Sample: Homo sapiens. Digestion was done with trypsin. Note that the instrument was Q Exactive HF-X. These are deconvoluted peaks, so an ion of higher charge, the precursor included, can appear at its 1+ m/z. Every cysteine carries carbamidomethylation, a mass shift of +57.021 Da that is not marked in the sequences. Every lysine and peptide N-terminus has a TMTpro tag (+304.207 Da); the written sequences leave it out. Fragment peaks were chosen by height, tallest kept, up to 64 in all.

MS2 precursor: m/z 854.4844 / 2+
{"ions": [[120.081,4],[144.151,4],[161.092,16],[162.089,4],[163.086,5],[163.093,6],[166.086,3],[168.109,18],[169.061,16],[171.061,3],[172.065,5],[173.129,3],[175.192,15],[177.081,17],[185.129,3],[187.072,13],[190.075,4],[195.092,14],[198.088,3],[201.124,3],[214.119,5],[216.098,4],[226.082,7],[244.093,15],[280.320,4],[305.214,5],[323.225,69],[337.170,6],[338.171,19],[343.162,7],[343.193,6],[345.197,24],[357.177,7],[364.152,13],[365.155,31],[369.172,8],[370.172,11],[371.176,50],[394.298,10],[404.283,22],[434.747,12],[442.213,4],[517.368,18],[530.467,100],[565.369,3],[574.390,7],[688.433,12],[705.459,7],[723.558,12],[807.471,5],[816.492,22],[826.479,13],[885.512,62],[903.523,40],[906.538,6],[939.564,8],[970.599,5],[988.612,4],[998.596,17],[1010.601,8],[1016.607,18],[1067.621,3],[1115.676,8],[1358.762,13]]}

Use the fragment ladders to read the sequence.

For precursor m/z 854.4844 and charge 2+: neutral mass 1706.954 Da.

The b ions, taken from the N-terminus, build up from a proton (1.007):
b1 404.283: +403.276 = V with the terminal +304.21
b2 517.368: +113.085 = L/I
b3 574.390: +57.022 = G
b4 688.433: +114.043 = N
b5 816.492: +128.059 = Q
b6 903.523: +87.031 = S
b7 1016.607: +113.084 = L/I
b8 1115.676: +99.069 = V
b10 1358.762: +243.086 = a gap (could be D + Q, or E + N, or G + W, in either order)
Whole peptide (MH+, less water) minus the last b ion: 331.19 = an unread stretch

From these steps alone: VLGNQSLV[243.086 Da][331.19 Da]. L = Leu or Ile.

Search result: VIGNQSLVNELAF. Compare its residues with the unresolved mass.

NE weighs 243.086, for the gap of 243.086.
LAF weighs 331.190, for the gap of 331.19.
The whole peptide comes to 1706.953 Da, against 1706.954 measured.

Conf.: very high
Ion assignments: 885.512 b(6)-18 | 903.523 b(6) | 404.283 b(1) | 816.492 b(5) | 1016.607 b(7) | 517.368 b(2) | 998.596 b(7)-18 | 1358.762 b(10) | 688.433 b(4) | 1115.676 b(8) | 343.162 internal-VNE | 357.177 internal-NEL | 574.390 b(3) | 305.214 cleaved tag | 120.081 Imm-F | 988.612 a(7) | 166.086 y(1)